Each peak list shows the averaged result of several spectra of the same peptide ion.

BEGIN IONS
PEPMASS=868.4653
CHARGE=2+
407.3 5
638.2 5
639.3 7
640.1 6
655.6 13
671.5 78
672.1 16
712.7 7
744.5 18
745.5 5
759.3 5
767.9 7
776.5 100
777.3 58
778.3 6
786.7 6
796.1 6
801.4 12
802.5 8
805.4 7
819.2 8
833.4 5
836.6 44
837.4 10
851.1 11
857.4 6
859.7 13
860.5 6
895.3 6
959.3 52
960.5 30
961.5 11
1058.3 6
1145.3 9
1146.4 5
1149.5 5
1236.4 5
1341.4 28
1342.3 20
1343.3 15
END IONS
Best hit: ALPLPVSVPSHC[+57.0215]ALM[+15.9949]K, probability 99%
Modified residues: carbamidomethylation on C12 and oxidation on M15
Formula: C77H130N20O21S2
Theoretical neutral mass: 1734.9161 Da
Cleavages seen: 7 of 15
From protein: Malonyl CoA-acyl carrier protein transacylase (fabD, P0AAI9)
Position in protein: 191-206
Fragment assignments:
m/z 407.3: y3
m/z 638.2: y5
m/z 671.5: y12++
m/z 759.3: b8-H2O
m/z 776.5: y14++
m/z 959.3: y8
m/z 1058.3: y9
m/z 1145.3: y10
m/z 1146.4: y10 isotope
m/z 1341.4: y12
m/z 1342.3: y12 isotope

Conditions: Sample species: Escherichia coli. Fragment ions were generated by CID. Expect fragment mass errors of up to 0.5 m/z.